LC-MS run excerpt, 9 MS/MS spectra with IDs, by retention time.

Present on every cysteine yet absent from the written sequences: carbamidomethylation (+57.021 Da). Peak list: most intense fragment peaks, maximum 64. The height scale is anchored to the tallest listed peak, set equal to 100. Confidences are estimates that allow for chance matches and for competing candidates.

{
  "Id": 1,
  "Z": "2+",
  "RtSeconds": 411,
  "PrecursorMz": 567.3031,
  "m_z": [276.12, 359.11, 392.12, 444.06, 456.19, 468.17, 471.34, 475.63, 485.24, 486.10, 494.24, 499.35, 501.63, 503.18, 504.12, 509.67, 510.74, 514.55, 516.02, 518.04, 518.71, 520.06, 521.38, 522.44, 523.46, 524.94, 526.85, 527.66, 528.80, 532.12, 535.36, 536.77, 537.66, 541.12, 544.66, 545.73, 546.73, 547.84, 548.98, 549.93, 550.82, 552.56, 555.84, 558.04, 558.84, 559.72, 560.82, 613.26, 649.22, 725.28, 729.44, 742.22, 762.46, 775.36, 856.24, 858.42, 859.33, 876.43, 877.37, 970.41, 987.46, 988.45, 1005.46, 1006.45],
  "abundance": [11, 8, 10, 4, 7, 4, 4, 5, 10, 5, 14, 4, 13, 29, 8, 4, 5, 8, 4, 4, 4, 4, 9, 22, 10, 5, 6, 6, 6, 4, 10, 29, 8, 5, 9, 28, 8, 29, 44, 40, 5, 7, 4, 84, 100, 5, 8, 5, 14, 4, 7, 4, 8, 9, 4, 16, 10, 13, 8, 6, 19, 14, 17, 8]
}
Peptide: KENIKENMK
Confidence in the match: 0.99
Matched intensity: 34% | Organism: Mus musculus
Labelled peaks:
* 392.12 = y3
* 649.22 = y5
* 762.46 = y6
* 876.43 = y7
* 1005.46 = y8
* 485.24 = b4
* 613.26 = b5
* 987.46 = b8
* 858.42 = y7-H2O
* 468.17 = b4-NH3
* 725.28 = b6-NH3
* 970.41 = b8-NH3
* 494.24 = b8++ or y8-H2O++
* 503.18 = y4-H2O or y8++
* 558.04 = prec-H2O++
* 859.33 = y7-H2O iso1
* 877.37 = y7 iso1
* 1006.45 = y8 iso1

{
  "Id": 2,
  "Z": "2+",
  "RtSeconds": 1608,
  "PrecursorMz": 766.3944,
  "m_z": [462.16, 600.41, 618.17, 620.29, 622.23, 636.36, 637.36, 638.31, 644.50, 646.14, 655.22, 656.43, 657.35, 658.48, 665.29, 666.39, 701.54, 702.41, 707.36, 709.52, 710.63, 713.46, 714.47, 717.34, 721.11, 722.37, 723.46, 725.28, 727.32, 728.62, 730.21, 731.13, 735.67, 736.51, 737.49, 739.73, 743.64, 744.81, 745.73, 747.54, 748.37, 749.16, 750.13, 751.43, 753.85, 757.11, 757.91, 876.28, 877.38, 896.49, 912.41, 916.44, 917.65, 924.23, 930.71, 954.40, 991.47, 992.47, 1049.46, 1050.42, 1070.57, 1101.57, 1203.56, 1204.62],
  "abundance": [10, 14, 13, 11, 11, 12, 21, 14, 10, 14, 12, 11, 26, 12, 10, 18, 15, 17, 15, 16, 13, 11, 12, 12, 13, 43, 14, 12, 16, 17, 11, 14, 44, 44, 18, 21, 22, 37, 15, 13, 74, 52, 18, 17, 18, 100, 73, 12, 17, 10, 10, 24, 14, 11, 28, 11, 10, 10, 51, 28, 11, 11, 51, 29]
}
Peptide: GPSLKGDLGASSPSMK
Confidence in the match: 0.99
Matched intensity: 22% | Organism: Mus musculus
Labelled peaks:
* 462.16 = y4
* 636.36 = y6
* 707.36 = y7
* 877.38 = y9
* 1049.46 = y11
* 655.22 = b7
* 896.49 = b10
* 1070.57 = b12
* 637.36 = b7-H2O
* 751.43 = b8-NH3
* 757.11 = prec-H2O++
* 1050.42 = y11 iso1

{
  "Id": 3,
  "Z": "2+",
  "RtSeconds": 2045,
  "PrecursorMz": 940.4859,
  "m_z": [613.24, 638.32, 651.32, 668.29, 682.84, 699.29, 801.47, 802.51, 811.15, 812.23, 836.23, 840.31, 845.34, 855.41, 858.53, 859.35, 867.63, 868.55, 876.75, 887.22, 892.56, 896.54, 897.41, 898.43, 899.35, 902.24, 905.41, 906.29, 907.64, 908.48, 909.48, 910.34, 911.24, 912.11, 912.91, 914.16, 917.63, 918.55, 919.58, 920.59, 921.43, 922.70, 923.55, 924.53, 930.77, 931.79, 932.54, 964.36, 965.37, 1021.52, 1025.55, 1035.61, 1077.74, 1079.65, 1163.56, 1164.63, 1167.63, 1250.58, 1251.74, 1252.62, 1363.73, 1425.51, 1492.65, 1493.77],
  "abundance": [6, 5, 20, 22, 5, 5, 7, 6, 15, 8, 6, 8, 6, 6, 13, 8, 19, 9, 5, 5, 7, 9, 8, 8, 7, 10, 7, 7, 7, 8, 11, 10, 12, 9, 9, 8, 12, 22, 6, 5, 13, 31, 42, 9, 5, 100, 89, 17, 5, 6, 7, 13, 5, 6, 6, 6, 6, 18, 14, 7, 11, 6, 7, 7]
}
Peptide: QMKEISQAYYTVYKK
Confidence in the match: 0.99
Matched intensity: 34% | Organism: Mus musculus
Labelled peaks:
* 638.32 = y5
* 801.47 = y6
* 964.36 = y7
* 1035.61 = y8
* 1163.56 = y9
* 1250.58 = y10
* 1363.73 = y11
* 1492.65 = y12
* 811.15 = y13++
* 845.34 = b7
* 1079.65 = b9
* 613.24 = b5-NH3
* 699.29 = b6-H2O
* 1425.51 = b12-NH3
* 867.63 = b14++ or y14-H2O++
* 931.79 = prec-H2O++
* 965.37 = y7 iso1
* 1251.74 = y10 iso1
* 1493.77 = y12 iso1

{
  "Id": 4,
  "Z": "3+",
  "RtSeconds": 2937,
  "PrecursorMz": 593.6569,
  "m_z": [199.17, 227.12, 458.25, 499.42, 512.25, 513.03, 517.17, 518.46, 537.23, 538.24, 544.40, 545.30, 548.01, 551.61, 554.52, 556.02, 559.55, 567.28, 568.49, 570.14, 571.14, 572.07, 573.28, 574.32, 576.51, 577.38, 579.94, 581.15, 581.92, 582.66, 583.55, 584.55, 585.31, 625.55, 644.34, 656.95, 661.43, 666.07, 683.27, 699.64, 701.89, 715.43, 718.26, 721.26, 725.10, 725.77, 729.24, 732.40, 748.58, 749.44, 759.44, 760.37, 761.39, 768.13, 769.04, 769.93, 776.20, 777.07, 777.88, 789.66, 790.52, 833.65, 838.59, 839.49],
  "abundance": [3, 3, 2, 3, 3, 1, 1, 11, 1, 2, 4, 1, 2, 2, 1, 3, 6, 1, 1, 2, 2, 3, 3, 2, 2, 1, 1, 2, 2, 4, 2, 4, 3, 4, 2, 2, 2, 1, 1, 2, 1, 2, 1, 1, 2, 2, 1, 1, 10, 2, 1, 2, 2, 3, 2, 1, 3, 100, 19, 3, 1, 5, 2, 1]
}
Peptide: LLGPSFSHGPAAADGIIR
Confidence in the match: 0.99
Matched intensity: 51% | Organism: Mus musculus
Labelled peaks:
* 573.28 = y5
* 748.58 = y15++
* 777.07 = y16++
* 518.46 = y16+++
* 833.65 = y17++
* 227.12 = b2
* 199.17 = a2
* 574.32 = y5 iso1

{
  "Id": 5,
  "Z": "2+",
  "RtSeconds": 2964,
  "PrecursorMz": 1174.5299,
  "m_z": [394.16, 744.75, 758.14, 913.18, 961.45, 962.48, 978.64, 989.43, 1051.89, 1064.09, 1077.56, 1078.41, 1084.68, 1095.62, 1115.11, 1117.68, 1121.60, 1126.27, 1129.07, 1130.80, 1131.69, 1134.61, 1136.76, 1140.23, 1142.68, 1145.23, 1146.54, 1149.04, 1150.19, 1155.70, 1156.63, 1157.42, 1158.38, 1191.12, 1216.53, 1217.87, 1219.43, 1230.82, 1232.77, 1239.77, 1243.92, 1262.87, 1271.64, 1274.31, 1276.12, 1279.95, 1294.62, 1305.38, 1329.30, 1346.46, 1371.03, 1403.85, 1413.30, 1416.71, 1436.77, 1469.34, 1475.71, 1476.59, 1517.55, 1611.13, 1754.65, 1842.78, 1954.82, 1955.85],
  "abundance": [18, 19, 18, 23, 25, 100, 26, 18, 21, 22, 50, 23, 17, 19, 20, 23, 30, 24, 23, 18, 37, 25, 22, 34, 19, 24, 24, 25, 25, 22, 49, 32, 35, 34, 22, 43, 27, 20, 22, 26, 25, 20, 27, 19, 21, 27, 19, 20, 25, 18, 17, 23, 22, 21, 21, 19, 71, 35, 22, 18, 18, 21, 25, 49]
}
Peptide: MNLSAIQDREICCYSISCK
Confidence in the match: 0.90
Matched intensity: 20%
Labelled peaks:
* 394.16 = y3
* 1077.56 = y8
* 1475.71 = y11
* 1051.89 = y17++
* 758.14 = b7
* 1158.38 = b10
* 1271.64 = b11
* 1754.65 = b14
* 1954.82 = b16
* 1078.41 = y8 iso1
* 1476.59 = y11 iso1

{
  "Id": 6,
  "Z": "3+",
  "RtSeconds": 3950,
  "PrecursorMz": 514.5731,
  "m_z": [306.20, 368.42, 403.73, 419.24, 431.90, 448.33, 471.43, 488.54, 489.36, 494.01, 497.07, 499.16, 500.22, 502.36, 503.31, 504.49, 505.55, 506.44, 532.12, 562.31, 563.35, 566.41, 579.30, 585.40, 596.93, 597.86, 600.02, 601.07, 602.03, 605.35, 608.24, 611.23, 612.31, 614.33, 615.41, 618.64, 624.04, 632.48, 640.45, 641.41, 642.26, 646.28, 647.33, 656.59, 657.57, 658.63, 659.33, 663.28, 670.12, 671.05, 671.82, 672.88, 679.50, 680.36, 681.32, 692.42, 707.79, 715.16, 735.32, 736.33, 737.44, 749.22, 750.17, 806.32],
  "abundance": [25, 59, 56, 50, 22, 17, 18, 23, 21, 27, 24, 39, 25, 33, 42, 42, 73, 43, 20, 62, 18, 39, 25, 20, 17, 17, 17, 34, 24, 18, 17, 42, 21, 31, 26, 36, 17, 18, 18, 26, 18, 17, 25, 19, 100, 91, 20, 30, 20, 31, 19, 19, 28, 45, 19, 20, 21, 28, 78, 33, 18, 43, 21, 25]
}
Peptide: FDNQDELNFLMR
Confidence in the match: 0.90
Matched intensity: 19%
Labelled peaks:
* 306.20 = y2
* 419.24 = y3
* 566.41 = y4
* 680.36 = y5
* 640.45 = y10++
* 749.22 = b6
* 431.90 = b7++
* 562.31 = b9++
* 618.64 = b10++
* 681.32 = y5 iso1
* 750.17 = b6 iso1

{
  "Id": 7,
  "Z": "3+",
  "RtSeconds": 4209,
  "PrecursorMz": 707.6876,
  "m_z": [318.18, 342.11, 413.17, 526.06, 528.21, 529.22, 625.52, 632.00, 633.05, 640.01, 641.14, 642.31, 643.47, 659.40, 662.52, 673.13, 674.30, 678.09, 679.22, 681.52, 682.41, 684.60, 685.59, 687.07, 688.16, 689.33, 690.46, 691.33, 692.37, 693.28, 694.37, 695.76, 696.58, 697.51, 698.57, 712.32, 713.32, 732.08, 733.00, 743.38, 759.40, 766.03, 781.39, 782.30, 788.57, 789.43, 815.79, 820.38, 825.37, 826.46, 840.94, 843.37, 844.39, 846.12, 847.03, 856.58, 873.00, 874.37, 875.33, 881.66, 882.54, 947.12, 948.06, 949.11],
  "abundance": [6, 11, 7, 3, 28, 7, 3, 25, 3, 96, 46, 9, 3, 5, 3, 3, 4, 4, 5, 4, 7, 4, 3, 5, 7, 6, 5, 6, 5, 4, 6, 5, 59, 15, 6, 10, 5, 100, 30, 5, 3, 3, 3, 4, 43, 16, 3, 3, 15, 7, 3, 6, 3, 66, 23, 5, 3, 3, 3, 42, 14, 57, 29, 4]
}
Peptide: EVMADLALPMADGREFSLR
Confidence in the match: 0.99
Matched intensity: 63% | Organism: Mus musculus
Labelled peaks:
* 640.01 = y11++
* 696.58 = y12++
* 732.08 = y13++
* 788.57 = y14++
* 846.12 = y15++
* 881.66 = y16++
* 947.12 = y17++
* 632.00 = y17+++
* 659.40 = b6
* 843.37 = b8
* 342.11 = b3-H2O
* 528.21 = b5-H2O
* 712.32 = b7-H2O
* 825.37 = b8-H2O
* 529.22 = b5-H2O iso1
* 713.32 = b7-H2O iso1
* 826.46 = b8-H2O iso1
* 844.39 = b8 iso1

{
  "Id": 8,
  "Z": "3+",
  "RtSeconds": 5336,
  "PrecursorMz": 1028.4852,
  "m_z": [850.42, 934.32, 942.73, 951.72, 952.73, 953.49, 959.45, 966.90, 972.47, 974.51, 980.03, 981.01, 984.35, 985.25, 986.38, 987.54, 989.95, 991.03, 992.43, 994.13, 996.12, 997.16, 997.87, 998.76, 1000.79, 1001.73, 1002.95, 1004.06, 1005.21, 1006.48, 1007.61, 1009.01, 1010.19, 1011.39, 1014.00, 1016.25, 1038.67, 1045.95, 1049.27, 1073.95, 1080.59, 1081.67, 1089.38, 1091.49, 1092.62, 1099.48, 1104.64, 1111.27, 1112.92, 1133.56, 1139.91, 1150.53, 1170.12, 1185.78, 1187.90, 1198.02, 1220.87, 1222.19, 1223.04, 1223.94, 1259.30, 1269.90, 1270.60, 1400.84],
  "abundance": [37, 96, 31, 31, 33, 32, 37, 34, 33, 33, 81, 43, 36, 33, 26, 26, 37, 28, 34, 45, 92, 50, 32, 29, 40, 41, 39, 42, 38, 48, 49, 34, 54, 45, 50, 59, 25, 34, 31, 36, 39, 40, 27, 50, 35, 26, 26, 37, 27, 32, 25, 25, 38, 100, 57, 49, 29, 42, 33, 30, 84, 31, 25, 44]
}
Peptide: APDPWFSTYDSTCQIAQEIAEKIQER
Confidence in the match: 0.90
Matched intensity: 14% | Organism: Mus musculus
Labelled peaks:
* 952.73 = y16++
* 1010.19 = y17++
* 1091.49 = y18++
* 1185.78 = y20++
* 1259.30 = y21++
* 1400.84 = y23++

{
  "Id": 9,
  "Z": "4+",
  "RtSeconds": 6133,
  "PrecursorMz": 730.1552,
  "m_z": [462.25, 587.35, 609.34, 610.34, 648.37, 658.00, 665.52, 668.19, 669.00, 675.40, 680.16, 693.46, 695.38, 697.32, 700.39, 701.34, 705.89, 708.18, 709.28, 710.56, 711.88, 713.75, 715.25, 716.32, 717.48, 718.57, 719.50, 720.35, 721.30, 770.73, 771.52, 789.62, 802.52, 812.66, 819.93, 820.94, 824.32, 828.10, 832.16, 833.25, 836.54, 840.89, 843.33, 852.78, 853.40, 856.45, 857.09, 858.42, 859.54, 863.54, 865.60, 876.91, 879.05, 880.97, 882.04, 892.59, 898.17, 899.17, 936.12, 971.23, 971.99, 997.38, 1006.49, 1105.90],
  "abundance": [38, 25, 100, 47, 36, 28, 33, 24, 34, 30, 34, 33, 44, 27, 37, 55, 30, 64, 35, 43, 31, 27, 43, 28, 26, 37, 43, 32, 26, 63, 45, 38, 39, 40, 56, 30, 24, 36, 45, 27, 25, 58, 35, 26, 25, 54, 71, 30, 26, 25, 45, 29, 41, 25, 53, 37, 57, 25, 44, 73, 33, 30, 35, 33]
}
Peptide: ILVVGIGNSAADIASELSKTAAQVFVSTR
Confidence in the match: 0.90
Matched intensity: 12% | Organism: Mus musculus
Labelled peaks:
* 462.25 = y4
* 609.34 = y5
* 836.54 = y7
* 853.40 = b9
* 1105.90 = b23++
* 812.66 = y15++ or b17++
* 610.34 = y5 iso1

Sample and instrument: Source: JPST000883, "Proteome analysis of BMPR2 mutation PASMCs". Source species: Mus musculus. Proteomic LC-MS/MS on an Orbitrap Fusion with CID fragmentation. Sample conditions: material: pulmonary artery smooth muscle cells; treatment: hypoxia. Protein digestion was performed with trypsin. The spectra were recorded on Orbitrap Fusion ETD. Fragment m/z values are accurate only to about 0.5.